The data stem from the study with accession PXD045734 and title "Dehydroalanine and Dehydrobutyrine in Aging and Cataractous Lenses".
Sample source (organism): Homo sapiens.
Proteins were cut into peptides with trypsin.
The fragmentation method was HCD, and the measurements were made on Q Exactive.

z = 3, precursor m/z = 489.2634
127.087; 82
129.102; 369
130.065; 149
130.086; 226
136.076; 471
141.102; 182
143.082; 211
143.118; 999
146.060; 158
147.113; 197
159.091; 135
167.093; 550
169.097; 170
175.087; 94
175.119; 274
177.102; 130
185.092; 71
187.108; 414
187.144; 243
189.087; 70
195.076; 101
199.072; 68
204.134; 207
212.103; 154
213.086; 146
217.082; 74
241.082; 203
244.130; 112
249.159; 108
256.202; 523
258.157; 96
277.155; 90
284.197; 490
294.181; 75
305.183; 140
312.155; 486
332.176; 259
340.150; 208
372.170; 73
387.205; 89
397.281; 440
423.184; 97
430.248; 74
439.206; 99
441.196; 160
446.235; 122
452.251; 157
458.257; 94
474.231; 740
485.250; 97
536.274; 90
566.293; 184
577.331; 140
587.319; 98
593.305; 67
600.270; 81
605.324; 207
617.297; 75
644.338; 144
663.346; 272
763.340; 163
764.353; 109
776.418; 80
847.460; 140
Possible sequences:
1. [+57.0215]-IILYENPNFTGK, probability 75%
Assigned peaks: 129.102: y1-H2O, 130.086: y1-NH3, 136.076: immonium Y, 143.118: a1, 147.113: y1, 187.108: y2-NH3, 204.134: y2, 256.202: a2, 284.197: b2, 305.183: y3, 332.176: y6 2+, 397.281: b3, 452.251: y4, 566.293: y5, 663.346: y6